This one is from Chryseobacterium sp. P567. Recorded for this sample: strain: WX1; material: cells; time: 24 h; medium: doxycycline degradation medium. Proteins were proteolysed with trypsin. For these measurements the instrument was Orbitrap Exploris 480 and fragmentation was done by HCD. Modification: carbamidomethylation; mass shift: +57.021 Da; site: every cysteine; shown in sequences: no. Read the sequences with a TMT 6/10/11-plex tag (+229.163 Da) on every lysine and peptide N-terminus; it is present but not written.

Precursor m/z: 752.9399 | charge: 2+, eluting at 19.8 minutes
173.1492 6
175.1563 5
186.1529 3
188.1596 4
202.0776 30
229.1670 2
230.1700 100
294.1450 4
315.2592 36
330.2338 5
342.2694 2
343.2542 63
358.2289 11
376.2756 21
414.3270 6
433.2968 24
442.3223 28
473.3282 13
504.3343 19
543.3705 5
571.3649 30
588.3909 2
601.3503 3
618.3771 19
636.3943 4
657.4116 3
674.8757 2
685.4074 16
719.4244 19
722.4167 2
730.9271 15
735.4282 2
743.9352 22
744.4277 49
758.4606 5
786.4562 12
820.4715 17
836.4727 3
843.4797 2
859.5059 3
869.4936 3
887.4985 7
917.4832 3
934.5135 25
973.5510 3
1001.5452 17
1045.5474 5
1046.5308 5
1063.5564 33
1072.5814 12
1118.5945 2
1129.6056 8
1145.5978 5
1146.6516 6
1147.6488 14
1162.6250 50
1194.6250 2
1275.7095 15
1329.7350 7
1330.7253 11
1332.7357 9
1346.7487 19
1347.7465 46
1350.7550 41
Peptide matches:
* IVENTTNAGK - uncertain, 50%
* LVENTTNAGK - uncertain, 50%
Matched peaks for the first candidate: 230.1700 (cleaved tag) | 315.2592 (a1) | 343.2542 (b1) | 376.2756 (y1) | 414.3270 (a2) | 433.2968 (y2) | 442.3223 (b2) | 504.3343 (y3) | 543.3705 (a3) | 571.3649 (b3) | 601.3503 (y4-NH3) | 618.3771 (y4) | 657.4116 (a4) | 685.4074 (b4) | 719.4244 (y5) | 743.9352 (prec-H2O 2+) | 744.4277 (prec-NH3 2+) | 758.4606 (a5) | 786.4562 (b5) | 820.4715 (y6) | 859.5059 (a6) | 869.4936 (b6-H2O) | 887.4985 (b6) | 917.4832 (y7-NH3) | 934.5135 (y7) | 973.5510 (a7) | 1001.5452 (b7) | 1045.5474 (y8-H2O) | 1046.5308 (y8-NH3) | 1063.5564 (y8) | 1072.5814 (b8) | 1129.6056 (b9) | 1145.5978 (y9-NH3) | 1162.6250 (y9)